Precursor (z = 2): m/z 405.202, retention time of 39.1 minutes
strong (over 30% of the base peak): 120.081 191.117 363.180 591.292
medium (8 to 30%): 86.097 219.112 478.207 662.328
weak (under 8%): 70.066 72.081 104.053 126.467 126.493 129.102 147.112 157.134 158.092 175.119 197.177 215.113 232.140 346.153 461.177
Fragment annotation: 175.119 is y1, 232.140 is y2, 363.180 is y3, 478.207 is y4, 591.292 is y5, 662.328 is y6, 219.112 is b2, 158.092 is y1-NH3, 215.113 is y2-NH3, 346.153 is y3-NH3, 461.177 is y4-NH3, 191.117 is a2, 86.097 is immonium L/I, 104.053 is immonium M, 120.081 is immonium F
Ranked matches:
  FALDMGR | 0.99
Matched intensity: 95%
Backbone bonds with an ion: 6 of 6
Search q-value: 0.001
Protein match: Nucleoside diphosphate kinase (SMACR_04392, A0A8S8ZKY4)
Species: Sordaria macrospora
Observed mass: 808.389 Da
Cleavage: one end was not made by the enzyme
Order not fixed by the main ion series: none

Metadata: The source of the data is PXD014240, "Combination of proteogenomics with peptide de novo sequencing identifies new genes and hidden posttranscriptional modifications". The sample derives from Sordaria macrospora. Sample conditions: strain: R19027 (wild type); genotype: wild type; genome: PRJNA391581; material: mycelium; time: 7 days; medium: BMM liquid medium; method: trypsin digestion, pH 8. Proteolysis was carried out with trypsin.